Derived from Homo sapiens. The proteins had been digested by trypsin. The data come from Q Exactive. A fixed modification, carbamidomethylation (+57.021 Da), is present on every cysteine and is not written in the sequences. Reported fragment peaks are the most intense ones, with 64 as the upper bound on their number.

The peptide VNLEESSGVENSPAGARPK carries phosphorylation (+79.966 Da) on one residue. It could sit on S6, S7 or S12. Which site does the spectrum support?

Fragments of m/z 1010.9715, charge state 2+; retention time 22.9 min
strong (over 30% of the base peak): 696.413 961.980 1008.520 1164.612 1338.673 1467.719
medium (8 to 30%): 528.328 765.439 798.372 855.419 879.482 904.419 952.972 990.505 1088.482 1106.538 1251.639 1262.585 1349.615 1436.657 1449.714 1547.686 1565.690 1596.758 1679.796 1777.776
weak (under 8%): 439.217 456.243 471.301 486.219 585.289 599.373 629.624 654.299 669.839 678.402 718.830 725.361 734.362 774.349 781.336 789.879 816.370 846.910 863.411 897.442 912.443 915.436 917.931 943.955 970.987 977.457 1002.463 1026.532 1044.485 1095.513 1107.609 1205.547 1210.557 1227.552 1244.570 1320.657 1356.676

A modification at S12 accounts for b8 at 816.370, y9 at 977.457 and y12 at 1262.585, whereas one at S7 does not. Looking at y9 at 977.457, y12 at 1262.585 and y13 at 1349.615, the match is with S12, not with S6. VNLEESSGVENS(+79.97)PAGARPK, modified at S12.

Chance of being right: 0.99
Ions assigned: 961.980 is precursor-H3PO4++, 1338.673 is y14-H3PO4, 696.413 is y7, 1467.719 is y15-H3PO4, 1008.520 is y10-H3PO4, 1164.612 is y12-H3PO4, 1251.639 is y13-H3PO4, 1436.657 is y14, 1596.758 is y16-H3PO4, 879.482 is y9-H3PO4, 1262.585 is y12, 1349.615 is y13, 1565.690 is y15, 1679.796 is b17-H3PO4, 855.419 is y17-H3PO4++, 528.328 is y5, 1777.776 is b17, 765.439 is y8-H3PO4, 1547.686 is y15-H2O, 1088.482 is y10-H2O, 798.372 is b8-H2O, 904.419 is y17++, 1002.463 is precursor-NH3++, 977.457 is y9, 734.362 is y15-H3PO4++, 912.443 is y18-H3PO4++, 486.219 is int. NLEE, 456.243 is b4, 471.301 is y4, 1107.609 is y11-H3PO4, 897.442 is b9-H2O, 816.370 is b8, 1227.552 is b12-H3PO4, 585.289 is b5, 915.436 is b9, 1244.570 is y12-H2O, 669.839 is y14-H3PO4++, 863.411 is y8, 439.217 is b4-NH3, 654.299 is b6-H2O, 1205.547 is y11, 599.373 is y6, 718.830 is y14++, 774.349 is y15-H2O++, 1044.485 is b10